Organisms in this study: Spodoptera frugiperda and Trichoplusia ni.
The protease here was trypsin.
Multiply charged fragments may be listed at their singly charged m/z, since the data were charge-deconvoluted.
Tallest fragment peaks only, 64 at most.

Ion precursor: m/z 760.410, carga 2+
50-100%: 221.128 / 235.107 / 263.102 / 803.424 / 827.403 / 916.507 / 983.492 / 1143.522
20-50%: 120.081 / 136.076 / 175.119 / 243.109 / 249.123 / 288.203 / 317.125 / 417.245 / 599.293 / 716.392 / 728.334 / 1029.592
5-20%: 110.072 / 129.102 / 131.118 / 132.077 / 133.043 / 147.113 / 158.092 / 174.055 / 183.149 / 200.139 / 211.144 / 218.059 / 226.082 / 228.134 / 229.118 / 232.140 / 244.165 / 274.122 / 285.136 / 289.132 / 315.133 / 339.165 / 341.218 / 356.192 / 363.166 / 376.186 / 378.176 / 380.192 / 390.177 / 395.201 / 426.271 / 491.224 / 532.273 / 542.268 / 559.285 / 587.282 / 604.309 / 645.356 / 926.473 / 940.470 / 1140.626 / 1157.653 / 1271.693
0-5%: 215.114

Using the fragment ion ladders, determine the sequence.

The precursor's neutral mass is 1518.805 Da, given m/z 760.410 and charge 2+.

y series | from C-terminus | start H2O + H+ (19.018):
y1 175.119: +156.101 = R
y2 288.203: +113.084 = L/I
y3 417.245: +129.042 = E
y4 532.273: +115.028 = D
y5 645.356: +113.083 = L/I
y6 716.392: +71.036 = A
y7 803.424: +87.032 = S
y8 916.507: +113.083 = L/I
y9 1029.592: +113.085 = L/I
y10 1157.653: +128.061 = Q
y11 1271.693: +114.040 = N
The gap from the last y ion to the whole peptide (MH+) is 248.12, which corresponds to a gap, perhaps F + T

b series, read from the N-terminus, starting from a proton (1.007):
b2 249.123: +248.116 = a gap, perhaps F + T
b3 363.166: +114.043 = N
b4 491.224: +128.058 = Q
b5 604.309: +113.085 = L/I

What the steps support is [248.116]NQLLSALDELR; they leave the rest open. L = Leu or Ile.

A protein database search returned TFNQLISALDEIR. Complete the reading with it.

248.116 = TF (calculated 248.116)
Calculated mass 1518.804 Da; observed 1518.805 Da.

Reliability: high
Labelled peaks: y7 at 803.424; y8 at 916.507; a2 at 221.128; NQ internal at 243.109; y9 at 1029.592; y1 at 175.119; imm. F at 120.081; y2 at 288.203; b2 at 249.123; y3 at 417.245; y6 at 716.392; NQL internal at 356.192; y11 at 1271.693; b4 at 491.224; y5 at 645.356; y10 at 1157.653; b3 at 363.166; y4 at 532.273; b5 at 604.309; y1-NH3 at 158.092; y10-NH3 at 1140.626; LD internal at 229.118; FNQ internal at 390.177; b5-NH3 at 587.282; NQ-CO internal at 215.114